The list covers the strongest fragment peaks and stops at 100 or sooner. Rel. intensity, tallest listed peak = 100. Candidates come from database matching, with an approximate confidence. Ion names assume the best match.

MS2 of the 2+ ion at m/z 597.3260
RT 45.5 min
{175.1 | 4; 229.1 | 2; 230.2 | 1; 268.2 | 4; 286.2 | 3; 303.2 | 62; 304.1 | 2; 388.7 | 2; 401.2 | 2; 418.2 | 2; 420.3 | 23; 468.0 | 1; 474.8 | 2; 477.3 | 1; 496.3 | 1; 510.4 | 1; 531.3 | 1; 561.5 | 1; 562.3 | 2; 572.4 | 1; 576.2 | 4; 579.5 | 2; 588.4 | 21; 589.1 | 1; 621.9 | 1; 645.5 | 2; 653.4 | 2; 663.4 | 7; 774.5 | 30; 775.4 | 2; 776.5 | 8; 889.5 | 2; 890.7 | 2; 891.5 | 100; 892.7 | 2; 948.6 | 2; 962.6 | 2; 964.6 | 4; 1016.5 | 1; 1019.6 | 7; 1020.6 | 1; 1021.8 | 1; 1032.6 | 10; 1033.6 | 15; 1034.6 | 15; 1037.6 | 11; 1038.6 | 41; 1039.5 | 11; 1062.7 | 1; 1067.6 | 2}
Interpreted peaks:
| m/z | ion |
|---|---|
| 175.1 | y1 |
| 303.2 | y3 |
| 418.2 | y4 |
| 774.5 | y8 |
| 420.3 | b1 |
| 663.4 | b4 |
| 776.5 | b5 |
| 891.5 | b6 |
| 948.6 | b7 |
| 1019.6 | b8 |
| 286.2 | y3-NH3 |
| 401.2 | y4-NH3 |
| 645.5 | b4-H2O |
| 588.4 | parent-H2O^2 |
| 775.4 | y8 iso1 |
| 892.7 | b6 iso1 |
| 1020.6 | b8 iso1 |
Ranked matches:
* (tmtpro)-DGSVLDGAR (99%)
Modifications: a TMTpro tag on the N-terminus
Elemental formula: C43[13C]7H85N13[15N]2O18
Calculated monoisotopic mass: 1192.6373 Da
Error: +0.2 ppm
Bond coverage: 6 of 8
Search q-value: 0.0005
Neutral mass: 1192.637 Da

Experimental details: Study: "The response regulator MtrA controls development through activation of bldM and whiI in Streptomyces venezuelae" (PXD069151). The sample analysed here came from Streptomyces venezuelae. Experimental condition: strain: NRRL B-65442; material: mycelium from agar colonies; time: 5 days; mixed channels: wild type and mtrA deletion, each on MYM agar and R2YE agar; genome: NZ_CP018074.1. Digested with trypsin. These are CID spectra acquired on Orbitrap Eclipse. Low-resolution MS/MS; allow 0.5 m/z on fragment masses.